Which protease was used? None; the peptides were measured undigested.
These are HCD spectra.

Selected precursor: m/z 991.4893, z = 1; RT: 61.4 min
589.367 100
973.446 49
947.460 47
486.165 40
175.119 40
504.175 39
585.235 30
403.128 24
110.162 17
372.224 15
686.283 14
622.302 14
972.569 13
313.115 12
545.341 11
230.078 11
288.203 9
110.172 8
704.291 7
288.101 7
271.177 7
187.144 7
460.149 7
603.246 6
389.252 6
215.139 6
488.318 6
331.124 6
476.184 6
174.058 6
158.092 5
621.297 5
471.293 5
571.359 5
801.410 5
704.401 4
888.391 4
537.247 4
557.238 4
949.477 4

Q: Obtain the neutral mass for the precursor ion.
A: 990.482 Da, where the mass equals 1 times (m/z − 1.00728).

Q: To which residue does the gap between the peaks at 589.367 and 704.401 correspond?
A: Observed 115.034, residue mass 115.027, matched to aspartate (D).

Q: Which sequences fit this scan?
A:
#1 [+42.0106]-MNDTVTIR (confidence 0.99)

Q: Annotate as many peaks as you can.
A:
* 589.37 = y5+
* 486.17 = b4-H2O+
* 175.12 = y1+
* 504.18 = b4+
* 585.24 = b5-H2O+
* 403.13 = b3+
* 686.28 = b6-H2O+
* 313.12 = int NDT-H2O
* 230.08 = int ND
* 288.20 = y2+
* 704.29 = b6+
* 288.10 = b2+
* 187.14 = int TI-CO
* 603.25 = b5+
* 389.25 = y3+
* 215.14 = int TI
* 488.32 = y4+
* 331.12 = int NDT
* 476.18 = a4+
* 174.06 = b1+
* 471.29 = y4-NH3+
* 571.36 = y5-H2O+
* 801.41 = y7-NH3+
* 704.40 = y6+